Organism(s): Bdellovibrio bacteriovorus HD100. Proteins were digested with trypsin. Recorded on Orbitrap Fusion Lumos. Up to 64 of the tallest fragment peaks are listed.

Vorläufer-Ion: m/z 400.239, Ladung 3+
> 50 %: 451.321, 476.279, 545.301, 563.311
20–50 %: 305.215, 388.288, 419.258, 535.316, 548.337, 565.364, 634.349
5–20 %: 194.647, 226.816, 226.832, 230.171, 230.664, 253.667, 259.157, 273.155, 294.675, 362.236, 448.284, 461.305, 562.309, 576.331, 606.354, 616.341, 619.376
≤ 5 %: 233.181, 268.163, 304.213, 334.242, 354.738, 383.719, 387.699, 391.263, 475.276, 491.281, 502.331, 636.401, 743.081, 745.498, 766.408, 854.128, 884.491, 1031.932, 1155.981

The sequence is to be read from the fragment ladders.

The precursor sits at m/z 400.239 with charge 3+, so the neutral mass is 1197.695 Da.

In the y series, reading runs from the C-terminus and begins at water plus a proton (19.018):
y1 451.321: +432.303 = K(+304.21)
y2 565.364: +114.043 = N
y3 636.401: +71.037 = A
Between the last y ion and the whole peptide (MH+): 562.30 = possibly E + E, after taking off the terminal +304.21

Stepping through the b ions from the N-terminus, beginning from a proton (1.007):
b1 362.236: +361.229 = G with the terminal +304.21
b2 419.258: +57.022 = G
b3 476.279: +57.021 = G
b4 563.311: +87.032 = S
b5 634.349: +71.038 = A
Gap from the last b ion to MH+ - H2O: 546.34 = perhaps K(+304.21) + N (order unknown)

Matched to (tmtpro)-GGGSANK(tmtpro), 1197.696 Da calc.

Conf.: near certain
Annotated peaks: 305.215 tag ion, 334.242 a1, 362.236 b1, 391.263 a2, 419.258 b2, 448.284 a3, 451.321 y1, 476.279 b3, 535.316 a4, 545.301 b4-18, 548.337 y2-17, 563.311 b4, 565.364 y2, 606.354 a5, 616.341 b5-18, 619.376 y3-17, 634.349 b5, 636.401 y3